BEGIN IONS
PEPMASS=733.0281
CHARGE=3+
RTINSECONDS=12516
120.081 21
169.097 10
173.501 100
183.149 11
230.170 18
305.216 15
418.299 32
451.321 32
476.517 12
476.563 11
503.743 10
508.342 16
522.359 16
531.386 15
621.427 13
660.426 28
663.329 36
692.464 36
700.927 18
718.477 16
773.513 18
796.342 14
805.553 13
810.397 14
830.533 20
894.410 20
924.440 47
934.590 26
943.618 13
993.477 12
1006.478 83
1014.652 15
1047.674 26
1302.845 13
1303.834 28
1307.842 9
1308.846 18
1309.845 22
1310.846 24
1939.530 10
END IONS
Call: [TMTpro]-DQDFNPAVPLAENFC[Carbamidomethyl]R
How sure: highly likely, 90%
Chemical formula: C90[13C]7H146N24[15N]2O30S | Theoretical neutral mass: 2196.0594 Da | Error: +1.4 ppm | Bonds covered: 5 of 15 | Protein: Prothrombin (F2, P00735) | Protein's organism: Bos taurus
Peak labels: 796.342 [y6] | 1006.478 [y8] | 503.743 [y8²⁺] | 663.329 [b3] | 810.397 [b4] | 924.440 [b5] | 120.081 [F immonium] | 305.216 [cleaved tag]

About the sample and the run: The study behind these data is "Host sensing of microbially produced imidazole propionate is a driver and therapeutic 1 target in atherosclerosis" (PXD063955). The sample derives from Mus musculus. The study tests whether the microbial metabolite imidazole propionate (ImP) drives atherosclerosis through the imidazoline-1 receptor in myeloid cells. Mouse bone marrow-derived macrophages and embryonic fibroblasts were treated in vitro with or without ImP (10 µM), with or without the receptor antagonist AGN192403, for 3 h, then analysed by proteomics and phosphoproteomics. Cells lysed in 2% SDS/TCEP buffer with protease and phosphatase inhibitors, boiled, clarified; protein digested and analysed by LC-MS/MS on an Orbitrap Fusion, likely isobaric-labelled multiplexes with peptide fractions. Proteolysis: trypsin. Note that the data were acquired on Orbitrap Fusion with HCD fragmentation.